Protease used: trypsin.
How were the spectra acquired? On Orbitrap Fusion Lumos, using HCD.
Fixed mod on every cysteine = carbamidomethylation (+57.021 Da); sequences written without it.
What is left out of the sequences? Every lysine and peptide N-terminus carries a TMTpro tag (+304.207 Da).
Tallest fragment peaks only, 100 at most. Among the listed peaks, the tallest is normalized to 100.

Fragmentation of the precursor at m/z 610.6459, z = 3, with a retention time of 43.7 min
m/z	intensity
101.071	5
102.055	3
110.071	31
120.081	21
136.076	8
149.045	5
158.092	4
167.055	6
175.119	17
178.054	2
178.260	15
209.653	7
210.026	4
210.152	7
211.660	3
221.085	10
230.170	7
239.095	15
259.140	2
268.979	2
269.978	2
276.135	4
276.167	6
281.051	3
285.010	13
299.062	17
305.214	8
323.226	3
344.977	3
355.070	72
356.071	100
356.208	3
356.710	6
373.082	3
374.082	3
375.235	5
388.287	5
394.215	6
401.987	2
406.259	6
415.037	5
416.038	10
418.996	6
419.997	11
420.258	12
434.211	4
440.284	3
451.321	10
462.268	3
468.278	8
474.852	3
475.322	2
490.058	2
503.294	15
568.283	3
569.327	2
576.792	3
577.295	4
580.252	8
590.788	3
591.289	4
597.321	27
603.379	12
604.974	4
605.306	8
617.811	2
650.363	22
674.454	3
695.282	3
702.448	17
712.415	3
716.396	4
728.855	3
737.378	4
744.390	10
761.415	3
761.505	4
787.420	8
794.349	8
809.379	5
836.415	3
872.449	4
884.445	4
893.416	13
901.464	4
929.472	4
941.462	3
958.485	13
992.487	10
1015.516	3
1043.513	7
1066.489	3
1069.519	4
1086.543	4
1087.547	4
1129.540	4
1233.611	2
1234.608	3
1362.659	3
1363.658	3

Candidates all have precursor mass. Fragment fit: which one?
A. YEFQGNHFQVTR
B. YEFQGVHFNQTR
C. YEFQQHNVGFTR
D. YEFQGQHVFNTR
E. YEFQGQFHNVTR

A: YEFQGNHFQVTR. Count the b and y ions that match: 19 for A, 12 for B, 10 for C, 12 for D and 13 for E.

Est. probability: 99%
Peak identities: 101.07 is imm(Q), 102.06 is imm(E), 110.07 is imm(H), 120.08 is imm(F), 136.08 is imm(Y), 158.09 is y1-NH3, 175.12 is y1, 259.14 is y2-NH3, 276.17 is y2, 305.21 is cleaved tag, 375.24 is y3, 394.22 is y6 2+, 440.28 is a1, 468.28 is b1, 503.29 is y4, 569.33 is a2, 590.79 is b7 2+, 591.29 is b7 2+ M+1, 597.32 is b2, 604.97 is p-NH3 3+, 605.31 is p-NH3 3+ M+1, 650.36 is y5, 716.40 is a3, 744.39 is b3, 787.42 is y6, 872.45 is b4, 884.45 is y7-NH3, 901.46 is y7, 929.47 is b5, 941.46 is y8-NH3, 958.49 is y8, 1015.52 is a6, 1043.51 is b6, 1069.52 is y9-NH3, 1086.54 is y9, 1087.55 is y9 M+1, 1233.61 is y10, 1234.61 is y10 M+1, 1362.66 is y11, 1363.66 is y11 M+1